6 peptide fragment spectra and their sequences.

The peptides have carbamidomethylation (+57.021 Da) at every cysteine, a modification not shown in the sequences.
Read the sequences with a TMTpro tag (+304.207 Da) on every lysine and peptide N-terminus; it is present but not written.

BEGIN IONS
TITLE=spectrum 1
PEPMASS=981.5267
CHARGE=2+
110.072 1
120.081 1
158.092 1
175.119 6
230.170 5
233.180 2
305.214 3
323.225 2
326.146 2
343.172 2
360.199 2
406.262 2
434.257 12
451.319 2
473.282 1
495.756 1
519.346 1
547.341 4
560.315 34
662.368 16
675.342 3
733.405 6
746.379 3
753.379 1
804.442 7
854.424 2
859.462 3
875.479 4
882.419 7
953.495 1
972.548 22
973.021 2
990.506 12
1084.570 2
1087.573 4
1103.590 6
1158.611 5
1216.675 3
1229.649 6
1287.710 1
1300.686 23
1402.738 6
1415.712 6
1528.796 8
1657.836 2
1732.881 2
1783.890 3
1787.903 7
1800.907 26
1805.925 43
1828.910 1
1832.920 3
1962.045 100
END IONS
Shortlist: {"ELDAAADLLADSLGQR": "99%"}
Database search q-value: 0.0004
Organism: Python bivittatus
Fragment annotation:
175.119: y1
360.199: y3
473.282: y4
560.315: y5
675.342: y6
746.379: y7
859.462: y8
972.548: y9
1087.573: y10
1158.611: y11
1229.649: y12
1300.686: y13
1415.712: y14
1528.796: y15
434.257: b1
547.341: b2
662.368: b3
733.405: b4
804.442: b5
875.479: b6
990.506: b7
1103.590: b8
1216.675: b9
1287.710: b10
1402.738: b11
158.092: y1-NH3
343.172: y3-NH3
406.262: a1
519.346: a2
973.021: precursor-NH3++
1962.045: precursor
305.214: intact tag

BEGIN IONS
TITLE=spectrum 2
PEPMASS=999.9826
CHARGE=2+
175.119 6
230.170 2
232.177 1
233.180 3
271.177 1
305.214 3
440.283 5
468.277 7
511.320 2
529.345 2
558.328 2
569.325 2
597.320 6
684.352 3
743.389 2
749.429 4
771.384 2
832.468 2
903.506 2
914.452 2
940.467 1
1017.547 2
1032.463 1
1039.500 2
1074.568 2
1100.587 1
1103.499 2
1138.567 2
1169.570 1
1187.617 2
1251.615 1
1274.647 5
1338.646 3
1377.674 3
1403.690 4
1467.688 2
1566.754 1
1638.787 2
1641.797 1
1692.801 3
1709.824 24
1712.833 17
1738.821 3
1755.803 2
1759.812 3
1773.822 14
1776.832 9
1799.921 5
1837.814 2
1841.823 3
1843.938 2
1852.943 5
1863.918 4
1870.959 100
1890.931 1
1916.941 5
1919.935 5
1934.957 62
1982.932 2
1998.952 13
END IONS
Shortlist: {"YESSM[Oxidation]NAM[Oxidation]GYGALIR": "90%"}
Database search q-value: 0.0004
Organism: Python bivittatus
Fragment annotation:
175.119: y1
529.345: y5
749.429: y7
468.277: b1
597.320: b2
684.352: b3
771.384: b4
1032.463: b6
1103.499: b7
271.177: y2-NH3
832.468: y8-CH4SO
903.506: y9-CH4SO
1017.547: y10-CH4SO
1251.615: y12-CH4SO
1338.646: y13-CH4SO
1467.688: y14-CH4SO
1039.500: b7-CH4SO
440.283: a1
569.325: a2
743.389: a4
1998.952: precursor
305.214: intact tag

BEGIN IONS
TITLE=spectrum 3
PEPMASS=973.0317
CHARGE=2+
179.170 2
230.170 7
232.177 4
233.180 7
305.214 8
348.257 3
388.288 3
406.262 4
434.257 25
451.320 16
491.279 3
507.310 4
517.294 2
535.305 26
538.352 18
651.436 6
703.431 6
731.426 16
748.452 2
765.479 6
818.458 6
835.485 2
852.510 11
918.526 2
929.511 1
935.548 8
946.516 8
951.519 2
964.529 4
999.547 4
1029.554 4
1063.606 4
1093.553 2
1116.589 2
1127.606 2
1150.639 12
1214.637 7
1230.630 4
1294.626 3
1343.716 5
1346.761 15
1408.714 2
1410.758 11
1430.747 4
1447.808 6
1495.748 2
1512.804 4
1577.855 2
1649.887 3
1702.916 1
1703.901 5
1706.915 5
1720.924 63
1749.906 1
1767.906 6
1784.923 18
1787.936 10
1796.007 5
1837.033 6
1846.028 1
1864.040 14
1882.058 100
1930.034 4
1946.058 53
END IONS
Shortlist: {"ETPVSQM[Oxidation]SNLSK": "99%"}
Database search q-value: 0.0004
Organism: Python bivittatus
Fragment annotation:
451.320: y1
538.352: y2
651.436: y3
765.479: y4
852.510: y5
999.547: y6
1127.606: y7
1214.637: y8
1410.758: y10
434.257: b1
535.305: b2
731.426: b4
818.458: b5
946.516: b6
1093.553: b7
1294.626: b9
748.452: y4-NH3
835.485: y5-NH3
935.548: y6-CH4SO
1063.606: y7-CH4SO
1150.639: y8-CH4SO
1346.761: y10-CH4SO
1447.808: y11-CH4SO
517.294: b2-H2O
1029.554: b7-CH4SO
1116.589: b8-CH4SO
1230.630: b9-CH4SO
1343.716: b10-CH4SO
1430.747: b11-CH4SO
406.262: a1
507.310: a2
703.431: a4
918.526: a6
305.214: intact tag

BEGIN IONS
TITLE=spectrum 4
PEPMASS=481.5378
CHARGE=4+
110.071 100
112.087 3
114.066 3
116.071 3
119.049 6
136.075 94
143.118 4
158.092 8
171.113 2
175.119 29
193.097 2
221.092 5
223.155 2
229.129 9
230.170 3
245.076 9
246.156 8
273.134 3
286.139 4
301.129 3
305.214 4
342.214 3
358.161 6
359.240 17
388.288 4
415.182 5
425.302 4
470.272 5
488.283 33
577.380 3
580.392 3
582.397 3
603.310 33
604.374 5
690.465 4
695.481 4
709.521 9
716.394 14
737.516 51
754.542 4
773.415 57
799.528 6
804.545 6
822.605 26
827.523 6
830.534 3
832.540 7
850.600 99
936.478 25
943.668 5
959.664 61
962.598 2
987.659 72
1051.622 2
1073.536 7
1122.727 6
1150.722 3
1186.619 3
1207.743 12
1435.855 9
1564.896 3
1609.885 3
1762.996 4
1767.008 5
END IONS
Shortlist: {"KLHYGLDEIAR": "99%"}
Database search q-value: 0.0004
Organism: Python bivittatus
Fragment annotation:
175.119: y1
246.156: y2
359.240: y3
488.283: y4
603.310: y5
716.394: y6
773.415: y7
936.478: y8
1073.536: y9
1186.619: y10
737.516: b1
850.600: b2
987.659: b3
1150.722: b4
1207.743: b5
604.374: b5++
1435.855: b7
1564.896: b8
158.092: y1-NH3
229.129: y2-NH3
342.214: y3-NH3
470.272: y4-H2O
709.521: a1
822.605: a2
959.664: a3
1122.727: a4
143.118: GL-CO internal
171.113: GL internal
193.097: YG-CO internal
221.092: YG internal
245.076: DE internal
273.134: HY-CO internal
286.139: GLD internal
301.129: HY internal
358.161: LDE internal
415.182: GLDE internal
110.071: imm H
112.087: imm R-NH3
136.075: imm Y
305.214: intact tag

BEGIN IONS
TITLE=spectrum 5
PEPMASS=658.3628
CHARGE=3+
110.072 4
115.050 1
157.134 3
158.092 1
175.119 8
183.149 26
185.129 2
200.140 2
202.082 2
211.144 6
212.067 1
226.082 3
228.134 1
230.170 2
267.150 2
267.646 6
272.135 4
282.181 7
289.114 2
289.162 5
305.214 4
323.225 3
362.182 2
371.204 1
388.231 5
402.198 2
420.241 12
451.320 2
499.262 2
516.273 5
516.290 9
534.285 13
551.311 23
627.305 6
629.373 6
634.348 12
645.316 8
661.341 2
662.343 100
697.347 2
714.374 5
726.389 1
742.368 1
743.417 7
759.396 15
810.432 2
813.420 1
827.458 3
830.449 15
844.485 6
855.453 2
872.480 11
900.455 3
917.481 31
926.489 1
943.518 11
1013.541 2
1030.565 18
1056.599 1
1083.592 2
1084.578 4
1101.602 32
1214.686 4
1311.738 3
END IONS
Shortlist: {"DNQPIALSSNIQVNR": "99%"}
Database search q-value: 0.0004
Organism: Python bivittatus
Fragment annotation:
175.119: y1
289.162: y2
388.231: y3
516.290: y4
629.373: y5
743.417: y6
830.449: y7
917.481: y8
1030.565: y9
1101.602: y10
1214.686: y11
1311.738: y12
420.241: b1
534.285: b2
662.343: b3
759.396: b4
872.480: b5
943.518: b6
1056.599: b7
158.092: y1-NH3
272.135: y2-NH3
371.204: y3-NH3
499.262: y4-NH3
726.389: y6-NH3
813.420: y7-NH3
900.455: y8-NH3
1013.541: y9-NH3
1083.592: y10-H2O
1084.578: y10-NH3
516.273: b2-H2O
645.316: b3-NH3
742.368: b4-NH3
855.453: b5-NH3
926.489: b6-NH3
634.348: a3
844.485: a5
157.134: IA-CO internal
183.149: PI-CO internal
185.129: IA internal
200.140: NI-CO internal
202.082: SN internal
211.144: PI internal
228.134: NI internal
282.181: PIA internal
289.114: SSN internal
402.198: LSSN internal
305.214: intact tag

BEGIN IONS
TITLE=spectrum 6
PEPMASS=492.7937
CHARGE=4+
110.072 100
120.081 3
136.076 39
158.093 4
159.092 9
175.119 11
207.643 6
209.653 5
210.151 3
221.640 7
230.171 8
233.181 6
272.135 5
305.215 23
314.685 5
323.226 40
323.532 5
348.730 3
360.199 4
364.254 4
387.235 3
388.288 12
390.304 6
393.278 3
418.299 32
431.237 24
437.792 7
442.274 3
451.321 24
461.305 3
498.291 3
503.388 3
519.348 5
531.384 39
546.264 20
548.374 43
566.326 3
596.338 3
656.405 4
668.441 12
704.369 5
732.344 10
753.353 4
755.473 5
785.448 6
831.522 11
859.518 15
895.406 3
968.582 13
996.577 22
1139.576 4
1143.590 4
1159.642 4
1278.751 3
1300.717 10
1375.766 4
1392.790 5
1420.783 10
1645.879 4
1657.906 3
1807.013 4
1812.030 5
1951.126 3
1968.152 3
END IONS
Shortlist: {"LLHSENYVTKR": "98%"}
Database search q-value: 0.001
Organism: Python bivittatus
Fragment annotation:
175.119: y1
1300.717: y8
360.199: y9++++
418.299: b1
531.384: b2
668.441: b3
755.473: b4
158.093: y1-NH3
390.304: a1
503.388: a2
1968.152: precursor
110.072: imm H
136.076: imm Y
305.215: intact tag

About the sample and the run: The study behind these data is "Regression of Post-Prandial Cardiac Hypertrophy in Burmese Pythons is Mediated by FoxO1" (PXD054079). Sample organism: Python bivittatus. For digestion, trypsin was used. Measurements were performed with Q Exactive HF-X as the instrument. The peak lists were processed by MaxQuant, which moves fragments of known charge to their 1+ m/z.